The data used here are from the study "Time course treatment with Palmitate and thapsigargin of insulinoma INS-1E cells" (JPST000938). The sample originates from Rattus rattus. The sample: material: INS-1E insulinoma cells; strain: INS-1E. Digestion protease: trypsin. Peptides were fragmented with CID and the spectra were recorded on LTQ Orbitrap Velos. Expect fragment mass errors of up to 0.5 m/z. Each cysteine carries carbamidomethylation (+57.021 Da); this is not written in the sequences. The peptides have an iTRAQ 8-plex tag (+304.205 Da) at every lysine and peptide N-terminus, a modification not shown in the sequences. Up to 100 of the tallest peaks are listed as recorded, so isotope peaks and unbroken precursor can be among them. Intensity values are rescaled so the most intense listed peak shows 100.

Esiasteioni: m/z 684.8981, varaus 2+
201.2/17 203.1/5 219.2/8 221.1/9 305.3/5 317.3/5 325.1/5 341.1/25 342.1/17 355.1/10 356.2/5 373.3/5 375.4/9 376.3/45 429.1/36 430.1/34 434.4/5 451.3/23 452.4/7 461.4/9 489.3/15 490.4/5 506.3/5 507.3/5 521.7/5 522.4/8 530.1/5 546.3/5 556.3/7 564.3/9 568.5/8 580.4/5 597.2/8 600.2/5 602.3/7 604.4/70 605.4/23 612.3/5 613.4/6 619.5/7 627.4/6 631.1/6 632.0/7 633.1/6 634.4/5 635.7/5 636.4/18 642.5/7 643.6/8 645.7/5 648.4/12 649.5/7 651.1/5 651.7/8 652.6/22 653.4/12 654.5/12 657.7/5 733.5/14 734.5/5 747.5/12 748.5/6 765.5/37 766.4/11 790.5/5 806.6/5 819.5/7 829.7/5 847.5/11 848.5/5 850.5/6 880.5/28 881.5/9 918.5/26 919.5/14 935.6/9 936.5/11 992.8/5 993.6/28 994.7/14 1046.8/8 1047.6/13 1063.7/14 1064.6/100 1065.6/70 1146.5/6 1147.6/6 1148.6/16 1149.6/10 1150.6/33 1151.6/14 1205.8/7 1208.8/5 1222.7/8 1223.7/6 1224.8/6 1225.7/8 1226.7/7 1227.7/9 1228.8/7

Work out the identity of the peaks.
376.3: b1 | 434.4: y1-NH3 | 451.3: y1 | 452.4: y1 isotope | 461.4: a2 | 489.3: b2 | 490.4: b2 isotope | 522.4: y2 | 604.4: b3 | 605.4: b3 isotope | 636.4: y3 | 733.5: b4 | 734.5: b4 isotope | 765.5: y4 | 766.4: y4 isotope | 819.5: a5 | 847.5: b5 | 848.5: b5 isotope | 880.5: y5 | 881.5: y5 isotope | 918.5: b6 | 919.5: b6 isotope | 993.6: y6 | 994.7: y6 isotope

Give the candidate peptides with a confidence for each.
{"ALDENAK": "99%"}

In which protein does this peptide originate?
Shootin-1 (Shtn1, A0MZ67, Rattus norvegicus), residues 265 to 271 (other genes whose proteins hold it: 1).

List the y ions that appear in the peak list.
y1, y2, y3, y4, y5 and y6.